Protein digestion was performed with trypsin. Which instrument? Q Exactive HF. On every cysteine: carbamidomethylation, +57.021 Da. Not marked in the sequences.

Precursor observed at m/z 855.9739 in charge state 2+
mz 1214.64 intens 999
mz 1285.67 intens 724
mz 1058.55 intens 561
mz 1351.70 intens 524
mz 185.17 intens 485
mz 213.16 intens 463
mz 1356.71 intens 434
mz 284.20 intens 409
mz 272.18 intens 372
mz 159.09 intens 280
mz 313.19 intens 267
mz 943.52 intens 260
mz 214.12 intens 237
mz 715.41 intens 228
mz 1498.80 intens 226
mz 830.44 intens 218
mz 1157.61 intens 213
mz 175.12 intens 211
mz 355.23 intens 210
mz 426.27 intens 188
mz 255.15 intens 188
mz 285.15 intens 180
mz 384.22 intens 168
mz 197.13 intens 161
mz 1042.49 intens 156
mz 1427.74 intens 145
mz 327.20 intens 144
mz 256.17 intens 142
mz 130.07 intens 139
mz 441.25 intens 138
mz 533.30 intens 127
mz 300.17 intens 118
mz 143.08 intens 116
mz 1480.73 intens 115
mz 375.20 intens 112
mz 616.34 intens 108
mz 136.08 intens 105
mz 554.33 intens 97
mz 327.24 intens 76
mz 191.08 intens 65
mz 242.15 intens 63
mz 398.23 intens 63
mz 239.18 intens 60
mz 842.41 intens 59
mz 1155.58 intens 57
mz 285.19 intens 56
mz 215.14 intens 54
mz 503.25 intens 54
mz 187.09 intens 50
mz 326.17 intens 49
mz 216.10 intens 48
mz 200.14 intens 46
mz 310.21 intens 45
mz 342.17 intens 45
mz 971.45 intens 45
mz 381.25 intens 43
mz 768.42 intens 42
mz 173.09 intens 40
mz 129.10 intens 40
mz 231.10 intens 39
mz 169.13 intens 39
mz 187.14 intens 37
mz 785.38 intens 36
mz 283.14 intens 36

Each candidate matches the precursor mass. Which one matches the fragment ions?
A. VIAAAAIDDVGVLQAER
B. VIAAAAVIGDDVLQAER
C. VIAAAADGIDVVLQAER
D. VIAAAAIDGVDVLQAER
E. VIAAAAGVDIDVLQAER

E fits best.

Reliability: 99%
Peaks accounted for: 1214.64 = y11 | 1285.67 = y12 | 1058.55 = y9 | 185.17 = a2 | 213.16 = b2 | 1356.71 = y13 | 284.20 = b3 | 313.19 = int(LQA) | 943.52 = y8 | 214.12 = int(AAA) | 715.41 = y6 | 1498.80 = y15 | 830.44 = y7 | 1157.61 = y10 | 175.12 = y1 | 355.23 = b4 | 426.27 = b5 | 285.15 = int(AAAA) | 1427.74 = y14 | 327.20 = int(IAAA) | 256.17 = int(IAA) | 143.08 = int(AA) | 375.20 = y3 | 616.34 = y5 | 554.33 = b7 | 327.24 = a4 | 242.15 = int(LQ) | 503.25 = y4 | 768.42 = b9
Probably co-isolated: WLETAGVNTLEPVIAEGHDGTISR, 3+, precursor 855.77. Ions: 300.17 = b2 | 533.30 = y5 | 842.41 = y8 | 1042.49 = y10 | 1155.58 = y11 | 1351.70 = y13